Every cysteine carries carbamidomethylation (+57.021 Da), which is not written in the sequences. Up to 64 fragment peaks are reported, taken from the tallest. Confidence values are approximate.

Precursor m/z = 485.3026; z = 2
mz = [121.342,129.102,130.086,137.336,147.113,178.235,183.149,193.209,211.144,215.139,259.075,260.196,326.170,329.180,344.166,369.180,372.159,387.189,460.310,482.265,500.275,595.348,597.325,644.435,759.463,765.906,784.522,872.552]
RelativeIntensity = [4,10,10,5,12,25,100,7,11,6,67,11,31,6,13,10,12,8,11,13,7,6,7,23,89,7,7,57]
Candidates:
#1 PIDIASLIK	more likely than not
#2 PIDIASIIK	less likely
Identified fragments for the leading candidate: 129.102 -> y1-H2O | 130.086 -> y1-NH3 | 147.113 -> y1 | 183.149 -> a2 | 211.144 -> b2 | 260.196 -> y2 | 326.170 -> b3 | 387.189 -> int. DIAS | 460.310 -> y4 | 597.325 -> b6 | 644.435 -> y6 | 759.463 -> y7 | 872.552 -> y8

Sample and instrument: The study covers Spodoptera frugiperda and Trichoplusia ni. Recorded for this sample: strain: High Five; material: cells; extract: tryptic peptides, high pH reversed-phase prefractionated; method: MaxQuant Andromeda peak list, HCD FTMS. Protease used: trypsin. The software merged each recognised isotope cluster into one peak at charge 1.